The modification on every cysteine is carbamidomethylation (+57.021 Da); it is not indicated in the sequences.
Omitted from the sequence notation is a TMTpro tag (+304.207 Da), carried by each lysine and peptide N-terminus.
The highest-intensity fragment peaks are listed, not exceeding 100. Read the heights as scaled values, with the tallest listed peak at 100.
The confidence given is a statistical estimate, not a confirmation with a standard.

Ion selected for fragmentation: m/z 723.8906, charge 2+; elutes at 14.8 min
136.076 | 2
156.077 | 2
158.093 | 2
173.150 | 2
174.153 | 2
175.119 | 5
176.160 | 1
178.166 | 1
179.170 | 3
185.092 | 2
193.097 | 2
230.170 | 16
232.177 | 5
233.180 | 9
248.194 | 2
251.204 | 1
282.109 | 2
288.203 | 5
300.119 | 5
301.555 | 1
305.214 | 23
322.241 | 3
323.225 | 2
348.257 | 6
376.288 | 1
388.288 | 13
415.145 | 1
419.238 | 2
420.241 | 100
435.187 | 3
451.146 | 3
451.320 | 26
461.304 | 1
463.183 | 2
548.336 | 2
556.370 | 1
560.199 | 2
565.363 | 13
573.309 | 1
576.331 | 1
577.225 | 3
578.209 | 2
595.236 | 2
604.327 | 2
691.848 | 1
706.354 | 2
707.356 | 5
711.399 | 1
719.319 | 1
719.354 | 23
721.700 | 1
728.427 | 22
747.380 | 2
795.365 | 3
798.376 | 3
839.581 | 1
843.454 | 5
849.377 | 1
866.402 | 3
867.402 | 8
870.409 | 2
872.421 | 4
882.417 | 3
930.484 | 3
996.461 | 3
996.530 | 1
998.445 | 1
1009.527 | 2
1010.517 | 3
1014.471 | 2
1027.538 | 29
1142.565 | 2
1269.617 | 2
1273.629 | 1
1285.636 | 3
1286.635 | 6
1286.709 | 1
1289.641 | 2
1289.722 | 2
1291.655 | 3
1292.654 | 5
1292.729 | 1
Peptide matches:
1. DPSDYNK	tentative
2. DPDSYNK	speculative
The order of two neighbouring residues is in doubt.
Precursor neutral mass: 1445.767 Da
Interpreted peaks for the leading candidate: y1 = 451.32, y2 = 565.36, y3 = 728.43, y4 = 843.45, y5 = 930.48, y6 = 1027.54, b1 = 420.24, b3 = 604.33, b4 = 719.35, b5 = 882.42, b6 = 996.46, y2-NH3 = 548.34, y3-NH3 = 711.40, y6-H2O = 1009.53, y6-NH3 = 1010.52, a3 = 576.33, int(PS) = 185.09, int(PSD-H2O) = 282.11, int(PSD) = 300.12, int(PSDY) = 463.18, int(PSDYN) = 577.23, imm(Y) = 136.08, cleaved tag = 305.21

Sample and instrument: The sample was sourced from Rattus norvegicus. Proteins were proteolysed with trypsin. The mass spectrometer used was Orbitrap Fusion, with HCD as the fragmentation method.